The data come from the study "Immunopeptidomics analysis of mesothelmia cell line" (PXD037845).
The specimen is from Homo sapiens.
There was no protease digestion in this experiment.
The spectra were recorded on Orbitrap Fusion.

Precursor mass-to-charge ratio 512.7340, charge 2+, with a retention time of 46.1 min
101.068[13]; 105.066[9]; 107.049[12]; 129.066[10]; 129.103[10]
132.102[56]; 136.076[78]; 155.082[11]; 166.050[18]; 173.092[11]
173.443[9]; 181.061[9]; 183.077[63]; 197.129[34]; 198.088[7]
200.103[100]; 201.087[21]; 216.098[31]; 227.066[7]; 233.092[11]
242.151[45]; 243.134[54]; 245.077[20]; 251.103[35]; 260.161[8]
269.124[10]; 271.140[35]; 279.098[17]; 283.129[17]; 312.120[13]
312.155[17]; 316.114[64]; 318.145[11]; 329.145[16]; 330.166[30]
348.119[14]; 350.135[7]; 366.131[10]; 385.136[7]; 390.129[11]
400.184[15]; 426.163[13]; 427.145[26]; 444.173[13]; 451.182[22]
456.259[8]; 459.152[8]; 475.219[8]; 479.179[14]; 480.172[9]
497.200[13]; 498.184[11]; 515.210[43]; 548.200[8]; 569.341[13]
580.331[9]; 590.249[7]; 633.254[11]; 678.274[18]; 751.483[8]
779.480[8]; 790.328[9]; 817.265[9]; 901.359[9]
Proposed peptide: AQAEDYSQL - confident, 99%
Monoisotopic mass: 1023.4509 Da | Matched intensity: 68% | Protein's organism: Homo sapiens | Measured neutral mass: 1023.453 Da | Order taken from the database: A1-Q2
Annotated peaks: 132.102: y1, 260.161: y2, 200.103: b2, 271.140: b3, 400.184: b4, 515.210: b5, 678.274: b6, 242.151: y2-18, 243.134: y2-17, 330.166: y3-17, 183.077: b2-17, 497.200: b5-18, 498.184: b5-17, 173.092: internal AE-28, 198.088: internal SQ-18, 201.087: internal AE, 216.098: internal SQ, 227.066: internal ED-18, 233.092: internal YS-18, 245.077: internal ED, 251.103: internal YS, 279.098: internal DY, 316.114: internal AED, 329.145: internal QAE, 348.119: internal DYS-18, 366.131: internal DYS, 444.173: internal QAED, 479.179: internal AEDY, 136.076: Y immonium